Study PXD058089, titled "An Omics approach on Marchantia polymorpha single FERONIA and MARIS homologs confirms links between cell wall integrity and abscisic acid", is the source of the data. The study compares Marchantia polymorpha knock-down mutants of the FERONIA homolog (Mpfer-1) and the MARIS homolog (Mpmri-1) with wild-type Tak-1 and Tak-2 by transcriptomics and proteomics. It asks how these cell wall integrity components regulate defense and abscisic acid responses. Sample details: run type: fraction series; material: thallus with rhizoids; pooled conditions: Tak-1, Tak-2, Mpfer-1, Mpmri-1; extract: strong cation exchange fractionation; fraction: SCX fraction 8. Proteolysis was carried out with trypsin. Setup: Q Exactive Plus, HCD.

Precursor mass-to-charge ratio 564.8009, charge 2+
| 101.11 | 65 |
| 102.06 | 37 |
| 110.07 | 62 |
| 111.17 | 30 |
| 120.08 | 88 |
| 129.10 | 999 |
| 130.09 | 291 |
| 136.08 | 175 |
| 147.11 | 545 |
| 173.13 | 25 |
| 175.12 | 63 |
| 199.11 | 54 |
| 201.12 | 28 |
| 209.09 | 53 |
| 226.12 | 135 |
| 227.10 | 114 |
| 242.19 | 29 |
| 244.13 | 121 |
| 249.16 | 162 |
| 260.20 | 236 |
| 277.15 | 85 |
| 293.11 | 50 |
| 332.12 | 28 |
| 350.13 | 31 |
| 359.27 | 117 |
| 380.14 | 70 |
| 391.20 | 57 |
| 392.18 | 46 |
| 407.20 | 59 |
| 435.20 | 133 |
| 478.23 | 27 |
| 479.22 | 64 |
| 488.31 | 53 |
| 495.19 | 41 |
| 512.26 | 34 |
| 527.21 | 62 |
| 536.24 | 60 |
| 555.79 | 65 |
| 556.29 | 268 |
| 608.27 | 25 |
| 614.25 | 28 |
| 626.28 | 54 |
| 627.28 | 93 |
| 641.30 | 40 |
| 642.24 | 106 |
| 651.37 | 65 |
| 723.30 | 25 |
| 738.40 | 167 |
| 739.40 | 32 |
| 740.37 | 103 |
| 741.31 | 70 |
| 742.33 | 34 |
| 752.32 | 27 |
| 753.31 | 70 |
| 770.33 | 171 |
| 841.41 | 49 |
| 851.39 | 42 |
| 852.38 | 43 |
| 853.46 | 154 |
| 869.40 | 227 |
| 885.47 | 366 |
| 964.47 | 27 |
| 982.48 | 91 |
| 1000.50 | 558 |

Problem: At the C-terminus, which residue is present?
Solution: The residue is lysine (K).

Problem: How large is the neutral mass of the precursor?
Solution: The m/z less the proton mass (1.00728), all multiplied by 2, is 1127.587 Da.

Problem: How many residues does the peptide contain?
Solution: It contains 9 residues.

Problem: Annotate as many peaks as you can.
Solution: {"y1-H2O": 129.10, "y8": 1000.50, "y1": 147.11, "y7": 885.47, "y1-NH3": 130.09, "precursor-NH3(2+)": 556.29, "y2": 260.20, "b7": 869.40, "imm(Y)": 136.08, "b6": 770.33, "y6": 738.40, "b2-H2O": 226.12, "b2": 244.13, "y3": 359.27, "b2-NH3": 227.10, "b8": 982.48, "imm(F)": 120.08, "int. SYE": 380.14, "b6-NH3": 753.31, "y5": 651.37, "a1": 101.11, "precursor-H2O(2+)": 555.79, "int. SYEV": 479.22, "int. FSYE": 527.21, "b3": 391.20, "y4": 488.31, "int. YE": 293.11, "a7": 841.41, "int. YEV": 392.18, "b7-NH3": 852.38, "b7-H2O": 851.39, "b5": 641.30, "imm(E)": 102.06, "int. DFS": 350.13, "y2-H2O": 242.19, "int. DFS-H2O": 332.12, "b4": 478.23, "b8-H2O": 964.47, "b6-H2O": 752.32}

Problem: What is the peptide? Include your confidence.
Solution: KDFSYEVIK (confidence 99%)

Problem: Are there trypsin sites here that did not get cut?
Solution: Cleavage was missed after K1, for a total of 1.

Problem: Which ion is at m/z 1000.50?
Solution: The peak at m/z 1000.50 belongs to y8, i.e. the last 8 residues (DFSYEVIK), charge 1+.